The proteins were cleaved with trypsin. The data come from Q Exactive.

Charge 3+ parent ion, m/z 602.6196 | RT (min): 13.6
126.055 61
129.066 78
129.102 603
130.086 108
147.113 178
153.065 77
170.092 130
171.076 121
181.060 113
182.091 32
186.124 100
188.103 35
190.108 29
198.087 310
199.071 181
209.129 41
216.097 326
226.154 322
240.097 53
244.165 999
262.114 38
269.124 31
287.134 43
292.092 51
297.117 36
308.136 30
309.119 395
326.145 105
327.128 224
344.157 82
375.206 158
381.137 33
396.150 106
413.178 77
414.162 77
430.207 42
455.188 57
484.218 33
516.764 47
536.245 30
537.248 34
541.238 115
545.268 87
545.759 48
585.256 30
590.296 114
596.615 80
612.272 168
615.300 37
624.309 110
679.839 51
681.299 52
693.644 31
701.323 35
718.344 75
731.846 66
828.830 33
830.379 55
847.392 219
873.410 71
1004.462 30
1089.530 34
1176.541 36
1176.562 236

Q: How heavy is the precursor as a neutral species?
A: 1804.837 Da. Working: subtract the proton mass 1.00728 from the m/z, then multiply by 3.

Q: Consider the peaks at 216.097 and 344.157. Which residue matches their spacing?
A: The distance between the peaks is 128.060, which fits the residue mass of glutamine (Q), 128.059.

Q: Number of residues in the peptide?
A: 17 residues in total.

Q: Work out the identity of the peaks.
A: 129.102 y1-H2O, 130.086 y1-NH3, 147.113 y1, 186.124 internal-GK, 188.103 a2, 198.087 b2-H2O, 199.071 b2-NH3, 216.097 b2, 226.154 y2-H2O, 244.165 y2, 287.134 y5-NH3(2+), 326.145 b3-H2O, 327.128 b3-NH3, 344.157 b3, 375.206 y3, 413.178 b4-H2O, 414.162 b4-NH3, 516.764 y9(2+), 536.245 b11-NH3(2+), 541.238 b5-H2O, 545.268 y10(2+), 590.296 y5, 596.615 precursor-H2O(3+), 612.272 b6-H2O, 615.300 y12-H2O(2+), 624.309 y12(2+), 701.323 y6-NH3, 718.344 y6, 731.846 y14(2+), 830.379 b16(2+), 847.392 y7, 1089.530 y10, 1176.562 y11

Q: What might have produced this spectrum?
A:
1. QSQSQASGGKEQSQMPK (confident)

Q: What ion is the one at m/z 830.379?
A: m/z: 830.379 | Ion: b16(2+) | Description: the first 16 residues (QSQSQASGGKEQSQMP), charge 2+

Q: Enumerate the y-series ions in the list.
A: y1, y2, y3, y5, y6, y7, y9, y10, y11, y12 and y14.

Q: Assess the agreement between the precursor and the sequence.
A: The theoretical value, m/z 602.6197, yields a relative error of -0.2 ppm.